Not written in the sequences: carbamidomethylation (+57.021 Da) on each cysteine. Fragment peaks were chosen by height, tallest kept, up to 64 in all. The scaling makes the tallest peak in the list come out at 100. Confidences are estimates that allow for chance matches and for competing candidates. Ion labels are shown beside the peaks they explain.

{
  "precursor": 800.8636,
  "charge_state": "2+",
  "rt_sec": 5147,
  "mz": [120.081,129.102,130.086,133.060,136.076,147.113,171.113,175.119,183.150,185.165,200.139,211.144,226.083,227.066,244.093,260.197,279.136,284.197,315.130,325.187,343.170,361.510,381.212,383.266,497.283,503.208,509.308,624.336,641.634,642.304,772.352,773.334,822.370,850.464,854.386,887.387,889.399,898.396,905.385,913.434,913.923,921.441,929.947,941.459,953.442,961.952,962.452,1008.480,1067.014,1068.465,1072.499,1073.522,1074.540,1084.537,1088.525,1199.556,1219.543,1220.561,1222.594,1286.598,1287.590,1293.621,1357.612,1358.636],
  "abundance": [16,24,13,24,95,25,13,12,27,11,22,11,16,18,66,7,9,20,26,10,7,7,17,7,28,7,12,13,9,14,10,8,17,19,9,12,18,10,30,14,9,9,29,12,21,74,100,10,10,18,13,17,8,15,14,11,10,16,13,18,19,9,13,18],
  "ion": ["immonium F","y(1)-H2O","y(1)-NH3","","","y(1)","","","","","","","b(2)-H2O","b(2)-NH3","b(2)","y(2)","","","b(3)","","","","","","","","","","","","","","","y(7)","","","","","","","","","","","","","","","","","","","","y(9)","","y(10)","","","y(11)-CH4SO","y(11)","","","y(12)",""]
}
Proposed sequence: DQASDSM(ox)SFNELIK [near certain]
Mods: oxidation on M7 | Calculated mass: 1599.7087 Da | Explained intensity: 25% | Observed mass: 1599.713 Da

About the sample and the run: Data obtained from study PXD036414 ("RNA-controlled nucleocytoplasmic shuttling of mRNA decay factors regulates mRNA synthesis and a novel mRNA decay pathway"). Taxon: Saccharomyces cerevisiae. Experimental condition: treatment: anti-FLAG pull-down (bait Xrn1-FLAG); extract: SDS-PAGE in-gel tryptic digest. Protease used: trypsin. Instrument and fragmentation method: Q Exactive, HCD.